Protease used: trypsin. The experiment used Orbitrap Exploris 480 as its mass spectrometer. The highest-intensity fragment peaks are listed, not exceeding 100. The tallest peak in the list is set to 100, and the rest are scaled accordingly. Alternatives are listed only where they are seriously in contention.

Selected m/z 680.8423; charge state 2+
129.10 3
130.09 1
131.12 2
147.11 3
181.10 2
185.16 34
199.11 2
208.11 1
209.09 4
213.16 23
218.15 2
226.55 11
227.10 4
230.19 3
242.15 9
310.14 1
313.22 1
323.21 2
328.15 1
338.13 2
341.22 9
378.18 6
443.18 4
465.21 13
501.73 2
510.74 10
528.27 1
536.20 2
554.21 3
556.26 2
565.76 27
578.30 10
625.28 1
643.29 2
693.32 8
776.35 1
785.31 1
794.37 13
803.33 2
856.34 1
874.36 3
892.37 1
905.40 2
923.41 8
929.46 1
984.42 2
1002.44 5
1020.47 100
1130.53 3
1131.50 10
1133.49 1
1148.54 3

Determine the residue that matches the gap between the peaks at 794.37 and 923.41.
Here the gap is 129.04, a match for glutamate (E) with its residue mass of 129.04.

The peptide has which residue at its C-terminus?
K, lysine.

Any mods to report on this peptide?
Yes. To report: carbamidomethylation on C10.

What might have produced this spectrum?
- VLQPETDLSC[Carbamidomethyl]AK, firm, 99%

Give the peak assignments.
129.10 (y(1)-H2O), 130.09 (y(1)-NH3), 147.11 (y(1)), 185.16 (a(2)), 199.11 (int PE-CO), 209.09 (int PE-H2O), 213.16 (b(2)), 218.15 (y(2)), 227.10 (int PE), 242.15 (int LQ), 310.14 (int PET-H2O), 313.22 (a(3)), 323.21 (b(3)-H2O), 328.15 (int PET), 341.22 (b(3)), 378.18 (y(3)), 443.18 (int PETD), 465.21 (y(4)), 501.73 (y(9)-H2O++), 510.74 (y(9)++), 556.26 (int PETDL), 565.76 (y(10)-H2O++), 578.30 (y(5)), 643.29 (int PETDLS), 693.32 (y(6)), 776.35 (y(7)-H2O), 794.37 (y(7)), 905.40 (y(8)-H2O), 923.41 (y(8)), 1020.47 (y(9)), 1131.50 (y(10)-NH3)

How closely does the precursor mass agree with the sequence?
A theoretical m/z of 680.8425 puts the error at -0.3 ppm.

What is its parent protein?
Ferredoxin (Ferpe_0002, H9U9H2), residues 34 to 45.

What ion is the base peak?
The peak at m/z 1020.47 is the ion y(9), which here means the last 9 residues (PETDLSCAK), charge 1+.